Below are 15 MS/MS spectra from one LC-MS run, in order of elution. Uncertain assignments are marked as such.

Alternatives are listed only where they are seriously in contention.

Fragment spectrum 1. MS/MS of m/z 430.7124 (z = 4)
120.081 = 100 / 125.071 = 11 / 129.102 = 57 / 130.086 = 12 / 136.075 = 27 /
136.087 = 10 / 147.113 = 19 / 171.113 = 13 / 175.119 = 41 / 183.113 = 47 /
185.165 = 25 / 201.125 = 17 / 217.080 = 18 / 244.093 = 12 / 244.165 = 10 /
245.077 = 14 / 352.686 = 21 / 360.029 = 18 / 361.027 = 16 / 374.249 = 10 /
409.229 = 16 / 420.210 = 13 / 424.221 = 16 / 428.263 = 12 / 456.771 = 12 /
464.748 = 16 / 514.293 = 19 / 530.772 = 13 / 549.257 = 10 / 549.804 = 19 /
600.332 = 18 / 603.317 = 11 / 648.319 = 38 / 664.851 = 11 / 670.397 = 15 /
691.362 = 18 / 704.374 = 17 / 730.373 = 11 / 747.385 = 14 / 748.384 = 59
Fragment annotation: y1 +R (175.12), y4 +GPV (428.26), y7 +GGK (670.40), y9(2+) +NK (456.77), y10(2+) +N(+0.98) (514.29), y11(2+) +A (549.80), y12(2+) +T (600.33), y13(2+) +E (664.85), imm F (120.08)
Matches:
* FDEETAN(+0.98)NKGGKGPVR | probable, 85%
* FDEETANN(+0.98)KGGKGPVR | outside chance, 10%
Positional isomers that this scan does not fully resolve.
Monoisotopic mass: 1718.8224 Da
Order not shown by the fragments: F1-E3, N8-K9, G10-K12, G13-V15

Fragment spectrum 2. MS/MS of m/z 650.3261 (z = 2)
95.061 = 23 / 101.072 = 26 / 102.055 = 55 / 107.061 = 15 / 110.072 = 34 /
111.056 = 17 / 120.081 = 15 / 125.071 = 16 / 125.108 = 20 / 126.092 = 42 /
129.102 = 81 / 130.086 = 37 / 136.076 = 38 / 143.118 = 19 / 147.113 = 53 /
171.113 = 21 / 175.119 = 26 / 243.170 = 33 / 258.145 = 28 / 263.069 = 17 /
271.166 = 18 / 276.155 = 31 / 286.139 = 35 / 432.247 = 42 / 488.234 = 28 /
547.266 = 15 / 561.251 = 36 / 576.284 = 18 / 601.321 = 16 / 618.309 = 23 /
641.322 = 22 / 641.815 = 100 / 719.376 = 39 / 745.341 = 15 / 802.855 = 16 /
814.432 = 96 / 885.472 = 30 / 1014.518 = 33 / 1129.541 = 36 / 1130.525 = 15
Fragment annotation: y1 +K (147.11), y2 +E (276.16), y4 +GV (432.25), y5 +D (547.27), y6 +A (618.31), y8 +PV (814.43), y9 +A (885.47), y10 +E (1014.52), y11 +D (1129.54), b1 +(+42.01)-K (171.11), b2 +D (286.14), y1-H2O (129.10), y1-NH3 (130.09), a1 (143.12), a2 (258.15), p-H2O(2+) (641.32), p-NH3(2+) (641.82), imm E (102.06)
Matches:
* (+42.01)-KDEAPVADGVEK | probable, 90%
Monoisotopic mass: 1298.6354 Da
Order not shown by the fragments: P5-V6, G9-V10

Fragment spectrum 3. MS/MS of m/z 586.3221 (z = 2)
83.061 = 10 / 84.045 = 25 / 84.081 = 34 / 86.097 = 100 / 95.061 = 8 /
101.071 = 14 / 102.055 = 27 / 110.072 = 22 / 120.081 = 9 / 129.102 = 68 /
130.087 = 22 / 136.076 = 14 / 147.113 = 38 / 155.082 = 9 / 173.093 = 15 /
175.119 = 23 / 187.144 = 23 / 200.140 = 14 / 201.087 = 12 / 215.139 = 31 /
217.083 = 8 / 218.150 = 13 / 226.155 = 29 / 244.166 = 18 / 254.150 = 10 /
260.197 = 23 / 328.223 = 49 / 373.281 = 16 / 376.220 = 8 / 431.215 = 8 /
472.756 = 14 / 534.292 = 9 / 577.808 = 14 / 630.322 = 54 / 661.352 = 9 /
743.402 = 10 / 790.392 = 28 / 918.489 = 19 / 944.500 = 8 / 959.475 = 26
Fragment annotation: y1 +K (147.11), y2 +A (218.15), y4 +SA (376.22), y7 +DGI (661.35), y8 +E (790.39), y9 +K (918.49), b2 +(+26.02)-NL (254.15), y1-H2O (129.10), y1-NH3 (130.09), y2-H2O (200.14), a2 (226.16), p-NH3(2+) (577.81), imm E-H2O (84.05), imm K-NH3 (84.08), imm L/I (86.10), imm E (102.06)
Matches:
* (+26.02)-NLKEDGISAAK | probable, 85%
Monoisotopic mass: 1170.6245 Da
Order not shown by the fragments: N1-L2, D5-I7, S8-A9

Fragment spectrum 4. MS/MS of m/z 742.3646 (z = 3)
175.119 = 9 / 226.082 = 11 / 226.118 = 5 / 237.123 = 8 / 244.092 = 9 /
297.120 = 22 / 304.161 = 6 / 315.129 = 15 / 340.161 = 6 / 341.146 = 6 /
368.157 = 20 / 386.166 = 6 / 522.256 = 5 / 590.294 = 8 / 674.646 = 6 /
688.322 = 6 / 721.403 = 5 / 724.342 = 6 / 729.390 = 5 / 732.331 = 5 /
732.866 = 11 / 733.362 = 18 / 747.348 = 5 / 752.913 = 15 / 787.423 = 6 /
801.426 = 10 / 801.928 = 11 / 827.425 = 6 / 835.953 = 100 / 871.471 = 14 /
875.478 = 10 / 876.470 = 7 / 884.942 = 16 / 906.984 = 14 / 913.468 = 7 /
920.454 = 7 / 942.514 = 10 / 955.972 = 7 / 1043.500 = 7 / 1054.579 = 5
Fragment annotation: y1 +R (175.12), y2 +E (304.16), y6 (729.39), y8 +PS (913.47), y14(2+) (752.91), y16(2+) +PS(+79.97) (884.94), y17(2+) +A (920.45), y18(2+) +A (955.97), b2 +EN (244.09), b3 +A (315.13), b4 +A (386.17), y15-H3PO4(2+) (787.42), y16-H3PO4(2+) (835.95), y17-H3PO4(2+) (871.47), y18-H3PO4(2+) (906.98), y19-H3PO4(2+) (942.51), b2-H2O (226.08), b3-H2O (297.12), b4-H2O (368.16)
Matches:
* ENAAAPS(+79.97)PVRAPAPSPAKEER | secure, 99%
Monoisotopic mass: 2224.0638 Da
Order not shown by the fragments: E1-N2, P6-S7, P8-A13, P14-S15, P16-E19

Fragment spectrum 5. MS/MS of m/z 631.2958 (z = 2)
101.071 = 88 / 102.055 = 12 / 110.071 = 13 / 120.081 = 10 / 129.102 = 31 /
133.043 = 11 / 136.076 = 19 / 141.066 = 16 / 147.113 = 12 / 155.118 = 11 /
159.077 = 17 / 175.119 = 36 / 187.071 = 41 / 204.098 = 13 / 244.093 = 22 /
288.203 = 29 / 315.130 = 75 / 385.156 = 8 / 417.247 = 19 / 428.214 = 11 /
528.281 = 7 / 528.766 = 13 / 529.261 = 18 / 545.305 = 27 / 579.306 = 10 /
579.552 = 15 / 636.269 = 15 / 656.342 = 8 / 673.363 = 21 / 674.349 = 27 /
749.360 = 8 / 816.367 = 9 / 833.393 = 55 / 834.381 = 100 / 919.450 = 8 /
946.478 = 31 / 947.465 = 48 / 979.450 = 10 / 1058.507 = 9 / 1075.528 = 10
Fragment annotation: y1 +R (175.12), y2 +L (288.20), y3 +E (417.25), y4 +Q (545.31), y5 +Q(+0.98) (674.35), y6 +C(+57.02) (834.38), y7 +L (947.47), y8 +Q (1075.53), b2 +AD (187.07), b3 +Q (315.13), b4 +L (428.21), y4-NH3 (528.28), y5-H2O (656.34), y6-H2O (816.37), y8-NH3 (1058.51), y8-H2O(2+) (529.26), a2 (159.08), internal DQ (244.09), imm Q (101.07), imm E (102.06), imm C(cam) (133.04)
Matches:
* ADQLC(+57.02)Q(+0.98)QELR | secure, 98%
Monoisotopic mass: 1260.5769 Da
Order not shown by the fragments: A1-D2

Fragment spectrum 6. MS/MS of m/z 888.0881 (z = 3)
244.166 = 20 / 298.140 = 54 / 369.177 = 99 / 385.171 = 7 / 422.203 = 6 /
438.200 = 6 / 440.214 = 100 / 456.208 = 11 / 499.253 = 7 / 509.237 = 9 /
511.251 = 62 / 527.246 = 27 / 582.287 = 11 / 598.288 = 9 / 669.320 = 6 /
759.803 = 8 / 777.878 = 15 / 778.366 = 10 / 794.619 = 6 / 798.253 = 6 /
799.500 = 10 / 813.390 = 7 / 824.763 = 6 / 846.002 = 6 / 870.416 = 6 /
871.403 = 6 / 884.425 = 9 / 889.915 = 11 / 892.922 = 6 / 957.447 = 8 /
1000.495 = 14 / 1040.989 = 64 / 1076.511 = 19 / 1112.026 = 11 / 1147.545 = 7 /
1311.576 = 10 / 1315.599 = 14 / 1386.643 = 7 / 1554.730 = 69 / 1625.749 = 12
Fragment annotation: y2 +PK (244.17), y9 (1000.50), y12 +GEE (1315.60), y13 +A (1386.64), y15 +PA (1554.73), y16(2+) +A (813.39), y21(2+) (1040.99), y22(2+) +A (1076.51), y23(2+) +A (1112.03), y24(2+) +A (1147.55), b3 +(+26.02)-AAE (298.14), b4 +A (369.18), b5 +A (440.21), b6 +A (511.25), b7 +A (582.29), b5-H2O (422.20), internal PAES (385.17), internal PAESA (456.21), internal PAESAA (527.25)
Matches:
* (+26.02)-AAEAAAAPAESAAPAAGEEPSKEEGEPK | uncertain, 40%

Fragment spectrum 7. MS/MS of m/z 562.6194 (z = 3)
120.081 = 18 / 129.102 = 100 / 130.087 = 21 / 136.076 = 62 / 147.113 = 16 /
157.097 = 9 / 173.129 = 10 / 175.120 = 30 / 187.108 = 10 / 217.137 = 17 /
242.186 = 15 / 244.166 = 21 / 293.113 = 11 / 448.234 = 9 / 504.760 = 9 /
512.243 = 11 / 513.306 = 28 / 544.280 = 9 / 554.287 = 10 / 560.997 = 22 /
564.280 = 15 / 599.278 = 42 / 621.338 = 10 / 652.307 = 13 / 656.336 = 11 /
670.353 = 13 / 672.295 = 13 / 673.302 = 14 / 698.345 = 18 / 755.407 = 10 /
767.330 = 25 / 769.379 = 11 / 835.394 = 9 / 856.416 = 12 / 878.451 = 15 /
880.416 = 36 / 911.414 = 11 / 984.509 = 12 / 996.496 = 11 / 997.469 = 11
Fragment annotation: y1 +R (175.12), y8 (997.47), b13(2+) (698.35), imm F (120.08)
Matches:
* TTTTAVISKDFTEDR as its M+1 isotope | outside chance, 35%
* SSSLGSFYHLPSYLK | outside chance, 20%
The fragments do not clearly separate these candidates.

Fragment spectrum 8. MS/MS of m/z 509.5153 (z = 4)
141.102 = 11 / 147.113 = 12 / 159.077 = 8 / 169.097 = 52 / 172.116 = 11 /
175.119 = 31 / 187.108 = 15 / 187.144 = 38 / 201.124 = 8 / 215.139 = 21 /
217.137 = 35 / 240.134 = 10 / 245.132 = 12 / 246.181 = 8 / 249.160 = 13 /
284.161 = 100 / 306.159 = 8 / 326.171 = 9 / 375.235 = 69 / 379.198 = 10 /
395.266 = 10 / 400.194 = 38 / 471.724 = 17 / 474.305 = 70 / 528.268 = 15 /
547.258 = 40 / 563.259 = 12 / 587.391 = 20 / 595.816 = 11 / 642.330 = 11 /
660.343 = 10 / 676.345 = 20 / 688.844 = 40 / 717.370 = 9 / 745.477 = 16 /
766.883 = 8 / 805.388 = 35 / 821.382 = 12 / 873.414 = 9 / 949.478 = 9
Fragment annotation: y1 +R (175.12), y3 +SL (375.24), y4 +V (474.31), y5 +L (587.39), y13(2+) (766.88), b2 +ML (245.13), a2 (217.14)
Matches:
* MLEKDVC(+57.02)EKQDALVSLR as its M+1 isotope | probable, 90%
Monoisotopic mass: 2033.0285 Da
Order not shown by the fragments: M1-L2, E3-K4, D5-A12, S15-L16

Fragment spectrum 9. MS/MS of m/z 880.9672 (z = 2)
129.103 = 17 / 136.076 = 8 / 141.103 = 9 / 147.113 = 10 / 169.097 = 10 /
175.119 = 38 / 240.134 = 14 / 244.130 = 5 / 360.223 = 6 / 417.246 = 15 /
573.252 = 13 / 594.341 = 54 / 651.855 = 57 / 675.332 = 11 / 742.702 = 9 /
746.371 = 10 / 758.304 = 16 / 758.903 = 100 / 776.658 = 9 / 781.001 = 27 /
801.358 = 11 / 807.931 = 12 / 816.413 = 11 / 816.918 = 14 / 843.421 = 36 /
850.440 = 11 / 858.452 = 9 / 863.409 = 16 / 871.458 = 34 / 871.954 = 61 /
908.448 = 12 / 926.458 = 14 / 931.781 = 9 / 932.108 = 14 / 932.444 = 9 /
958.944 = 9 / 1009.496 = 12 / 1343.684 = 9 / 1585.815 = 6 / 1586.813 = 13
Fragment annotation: y1 +R (175.12), y3 +LE (417.25), y10(2+) (594.34), y11(2+) +D (651.86), y13(2+) +VD (758.90), y14(2+) +D (816.41), b2 +KD (244.13), b5 +VDD (573.25), b12 (1343.68), b14 +LE (1585.82), p-H2O(2+) (871.46), p-NH3(2+) (871.95), y14(2+) M+1 (816.92), b14 M+1 (1586.81)
Matches:
* KDVDDATLSRLELER as its M+1 isotope | probable, 90%
Monoisotopic mass: 1758.9112 Da
Order not shown by the fragments: V3-D4, A6-E12, L13-E14

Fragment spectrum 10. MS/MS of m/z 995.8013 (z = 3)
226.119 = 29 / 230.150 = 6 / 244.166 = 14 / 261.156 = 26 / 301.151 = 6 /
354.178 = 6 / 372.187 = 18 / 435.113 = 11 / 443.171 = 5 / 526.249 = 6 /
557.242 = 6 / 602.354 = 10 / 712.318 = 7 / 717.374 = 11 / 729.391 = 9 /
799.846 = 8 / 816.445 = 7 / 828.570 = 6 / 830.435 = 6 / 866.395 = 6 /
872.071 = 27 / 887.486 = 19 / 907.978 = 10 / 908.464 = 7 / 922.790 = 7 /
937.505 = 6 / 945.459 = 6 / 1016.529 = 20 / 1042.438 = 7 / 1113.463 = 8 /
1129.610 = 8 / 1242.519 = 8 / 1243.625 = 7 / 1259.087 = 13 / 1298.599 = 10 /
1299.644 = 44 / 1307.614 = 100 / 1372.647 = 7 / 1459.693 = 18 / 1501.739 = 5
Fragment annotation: y2 +PK (244.17), y5 +ETK (602.35), y6 +D (717.37), y7 +V (816.45), y8 +A (887.49), y9 +E (1016.53), y10 +I (1129.61), y13 +EEN (1501.74), y23(2+) (1259.09), y24(2+) +P (1307.61), b4 (372.19), y24-H2O(2+) (1298.60), b3-H2O (226.12), b4-H2O (354.18), internal TK (230.15), internal TAQ (301.15), internal PPTET (526.25)
Matches:
* ATAQPPTETGES(+27.99)SQAEENIEAVDETKPK | outside chance, 15%
* ATAQPPTETGESS(+27.99)QAEENIEAVDETKPK | outside chance, 15%
Positional isomers that this scan does not fully resolve.

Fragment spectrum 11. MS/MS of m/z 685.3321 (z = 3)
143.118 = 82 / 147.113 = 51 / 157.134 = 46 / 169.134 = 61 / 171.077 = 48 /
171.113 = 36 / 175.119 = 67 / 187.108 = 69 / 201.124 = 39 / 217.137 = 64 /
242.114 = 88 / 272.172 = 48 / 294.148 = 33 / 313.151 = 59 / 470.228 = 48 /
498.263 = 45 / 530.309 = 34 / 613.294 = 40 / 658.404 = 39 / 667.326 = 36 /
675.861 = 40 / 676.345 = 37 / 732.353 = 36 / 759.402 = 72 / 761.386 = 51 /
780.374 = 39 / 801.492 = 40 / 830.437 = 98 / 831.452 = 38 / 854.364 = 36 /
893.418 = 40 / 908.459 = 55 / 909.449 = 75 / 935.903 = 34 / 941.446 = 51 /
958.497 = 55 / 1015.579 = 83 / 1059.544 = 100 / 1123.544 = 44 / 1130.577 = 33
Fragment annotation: y1 +K (147.11), y2 +M(+15.99) (294.15), y6 (780.37), y15(2+) (941.45), b2 +GL (171.11), b9(2+) (498.26), y15-CH4SO(2+) (909.45), a2 (143.12)
Matches:
* GLPTVRPC(+57.02)NNYC(+57.02)LNVM(+15.99)K as its M+2 isotope | uncertain, 45%
* GLPTVRPC(+57.02)N(+0.98)NYC(+57.02)LNVM(+15.99)K as its M+1 isotope | outside chance, 10%
* GLPTVRPC(+57.02)NN(+0.98)YC(+57.02)LNVM(+15.99)K as its M+1 isotope | outside chance, 10%
The 1 Da shift has two readings: isotope or deamidation.

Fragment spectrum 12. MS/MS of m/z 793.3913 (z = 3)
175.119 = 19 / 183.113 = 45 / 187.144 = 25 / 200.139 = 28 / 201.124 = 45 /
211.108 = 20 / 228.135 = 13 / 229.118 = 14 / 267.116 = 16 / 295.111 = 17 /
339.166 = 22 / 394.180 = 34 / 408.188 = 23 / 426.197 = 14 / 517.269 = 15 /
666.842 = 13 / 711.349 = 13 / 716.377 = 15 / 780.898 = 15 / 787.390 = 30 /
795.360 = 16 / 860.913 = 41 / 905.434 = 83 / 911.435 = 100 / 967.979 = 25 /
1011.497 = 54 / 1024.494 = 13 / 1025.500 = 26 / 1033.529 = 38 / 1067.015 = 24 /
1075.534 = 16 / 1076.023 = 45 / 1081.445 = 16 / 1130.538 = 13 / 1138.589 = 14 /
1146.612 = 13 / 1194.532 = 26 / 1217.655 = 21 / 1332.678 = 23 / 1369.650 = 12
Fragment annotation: y1 +R (175.12), y8 (905.43), y9 +K (1033.53), y9(2+) (517.27), y10 +L (1146.61), y11 +A (1217.66), y12 +D (1332.68), y12(2+) (666.84), y13(2+) +V (716.38), y14(2+) +E (780.90), y15(2+) +C(+57.02) (860.91), y16(2+) +T (911.44), y17(2+) +L (967.98), y18(2+) +S (1011.50), y19(2+) +Q (1075.53), b2 +Q(+0.98)V (229.12), y19-NH3(2+) (1067.02), b2-H2O (211.11), b3-H2O (339.17), b4-H2O (426.20), a2 (201.12), p-H2O(3+) (787.39), internal VQ-CO (200.14), internal VQ (228.14)
Matches:
* Q(+0.98)VQSLTC(+57.02)EVDALKGTNESLER | favoured, 80%
* QVQSLTC(+57.02)EVDALKGTNESLER as its M+1 isotope | outside chance, 10%
* QVQ(+0.98)SLTC(+57.02)EVDALKGTNESLER | outside chance, 5%

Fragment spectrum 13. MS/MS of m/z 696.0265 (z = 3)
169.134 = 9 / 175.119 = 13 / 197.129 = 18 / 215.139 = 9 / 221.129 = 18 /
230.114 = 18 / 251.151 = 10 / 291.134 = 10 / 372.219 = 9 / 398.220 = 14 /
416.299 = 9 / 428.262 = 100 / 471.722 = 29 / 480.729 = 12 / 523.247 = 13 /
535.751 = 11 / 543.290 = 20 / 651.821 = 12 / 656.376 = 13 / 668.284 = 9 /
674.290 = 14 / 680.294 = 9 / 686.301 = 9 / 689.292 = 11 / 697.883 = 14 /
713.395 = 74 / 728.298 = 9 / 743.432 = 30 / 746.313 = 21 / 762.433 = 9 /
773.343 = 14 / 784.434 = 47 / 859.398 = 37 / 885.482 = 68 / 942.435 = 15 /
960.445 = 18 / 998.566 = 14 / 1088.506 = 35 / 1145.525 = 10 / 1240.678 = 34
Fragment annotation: y1 +R (175.12), y4 +PVG (428.26), y5 +D (543.29), y6 +L (656.38), y7 +G (713.40), y8 +A (784.43), y9 +T (885.48), y10 +I (998.57), b7 (746.31), b8 +L (859.40), b9 +T (960.45), b9(2+) (480.73), b10 +Q (1088.51), b12(2+) +IT (651.82), b7-H2O (728.30), b9-H2O (942.44), b9-H2O(2+) (471.72), b10-H2O(2+) (535.75), internal PV-CO (169.13), internal PV (197.13), internal TL (215.14), internal TQ (230.11)
Matches:
* (+26.02)-KAC(+57.02)GDSTLTQITAGLDPVGR | favoured, 70%

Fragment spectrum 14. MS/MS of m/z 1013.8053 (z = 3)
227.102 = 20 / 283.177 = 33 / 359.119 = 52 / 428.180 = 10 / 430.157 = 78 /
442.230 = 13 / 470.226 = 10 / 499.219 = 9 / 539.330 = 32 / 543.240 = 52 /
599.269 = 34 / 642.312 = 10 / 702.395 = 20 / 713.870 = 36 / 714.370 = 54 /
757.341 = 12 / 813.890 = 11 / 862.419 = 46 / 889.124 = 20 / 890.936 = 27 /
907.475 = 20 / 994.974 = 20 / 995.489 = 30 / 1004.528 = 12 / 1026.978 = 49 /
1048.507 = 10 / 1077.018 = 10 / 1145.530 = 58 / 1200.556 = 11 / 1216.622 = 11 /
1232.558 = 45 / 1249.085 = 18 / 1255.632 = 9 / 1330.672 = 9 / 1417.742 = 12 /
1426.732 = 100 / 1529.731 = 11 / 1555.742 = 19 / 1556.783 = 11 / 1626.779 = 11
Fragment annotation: y5 (539.33), y6 +Y (702.40), y18(2+) (1026.98), y22(2+) (1249.09), b4 (359.12), b5 +A (430.16), b6 +I (543.24), b7 +V (642.31), b8 +D (757.34), y18-CH4SO(2+) (994.97), internal PGK (283.18)
Matches:
* (+27.99)-SGDAAIVDMVPGKPM(+15.99)C(+57.02)VESFSDYPPLGR | outside chance, 35%

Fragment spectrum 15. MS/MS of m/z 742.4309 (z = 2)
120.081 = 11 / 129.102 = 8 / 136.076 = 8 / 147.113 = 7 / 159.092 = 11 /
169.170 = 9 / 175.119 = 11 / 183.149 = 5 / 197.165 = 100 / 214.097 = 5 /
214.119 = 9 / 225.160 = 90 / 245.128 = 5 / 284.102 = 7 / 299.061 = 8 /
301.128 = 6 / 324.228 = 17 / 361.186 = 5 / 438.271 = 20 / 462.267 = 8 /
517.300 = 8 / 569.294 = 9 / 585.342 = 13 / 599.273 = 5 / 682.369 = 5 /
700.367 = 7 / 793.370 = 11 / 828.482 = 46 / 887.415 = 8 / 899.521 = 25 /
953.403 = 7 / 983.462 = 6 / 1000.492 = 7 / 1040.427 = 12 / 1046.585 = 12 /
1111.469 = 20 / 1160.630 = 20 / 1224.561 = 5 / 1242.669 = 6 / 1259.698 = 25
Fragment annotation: y1 +K (147.11), y4 +QEI (517.30), y7 +PTI (828.48), y8 +A (899.52), y9 +F (1046.59), y10 +N (1160.63), y11 +V (1259.70), b2 +(+26.02)-VV (225.16), b3 +V (324.23), b4 +N (438.27), b5 +F (585.34), y1-H2O (129.10), y11-NH3 (1242.67), a2 (197.17), internal VN (214.12), internal VNF (361.19), internal PTIQE (569.29), imm F (120.08)
Matches:
* (+26.02)-VVVNFAPTIQEIK | probable, 85%
Monoisotopic mass: 1482.8446 Da
Order not shown by the fragments: V1-V2, P7-I9, Q10-I12

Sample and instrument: The study's record names Homo sapiens and Mus musculus. The sample: strain: hiPSC-derived induced neurons; material: induced neurons; time: 3 weeks; extract: postsynaptic density fraction. Enzymatic digestion was performed using trypsin. The fragmentation method was HCD, and the measurements were made on Q Exactive.